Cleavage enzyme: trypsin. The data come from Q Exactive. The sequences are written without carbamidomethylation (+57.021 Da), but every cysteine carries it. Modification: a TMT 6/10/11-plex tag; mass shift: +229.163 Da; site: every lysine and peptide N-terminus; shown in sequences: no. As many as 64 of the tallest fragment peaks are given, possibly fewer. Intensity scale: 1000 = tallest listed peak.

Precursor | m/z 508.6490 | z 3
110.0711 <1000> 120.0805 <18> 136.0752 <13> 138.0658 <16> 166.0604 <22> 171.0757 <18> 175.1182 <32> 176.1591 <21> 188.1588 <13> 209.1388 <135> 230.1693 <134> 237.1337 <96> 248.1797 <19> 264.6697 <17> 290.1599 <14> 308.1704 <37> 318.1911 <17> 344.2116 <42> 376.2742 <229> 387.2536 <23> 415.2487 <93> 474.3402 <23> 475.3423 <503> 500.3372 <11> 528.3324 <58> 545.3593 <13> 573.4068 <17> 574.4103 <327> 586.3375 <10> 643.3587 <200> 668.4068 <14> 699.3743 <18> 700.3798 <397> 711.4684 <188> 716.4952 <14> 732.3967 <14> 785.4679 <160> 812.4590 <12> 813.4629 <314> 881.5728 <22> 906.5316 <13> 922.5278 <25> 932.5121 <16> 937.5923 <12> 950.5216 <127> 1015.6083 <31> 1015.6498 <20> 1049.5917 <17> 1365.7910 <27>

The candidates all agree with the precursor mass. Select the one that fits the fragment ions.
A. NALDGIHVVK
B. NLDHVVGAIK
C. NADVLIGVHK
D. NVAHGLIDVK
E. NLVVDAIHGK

Candidate A. Tally of matched b and y ions: 13 for A, 3 for B, 3 for C, 4 for D and 2 for E.

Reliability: 0.99
Fragment assignments:
110.07  immonium H
209.14  int(HV-CO)
230.17  cleaved tag
237.13  int(HV)
308.17  int(GIH)
344.21  b1
376.27  y1
387.25  a2
415.25  b2
475.34  y2
500.34  a3
528.33  b3
574.41  y3
643.36  b4
700.38  b5
711.47  y4
785.47  a6
813.46  b6
881.57  y6
922.53  a7
932.51  b7-H2O
950.52  b7
1049.59  b8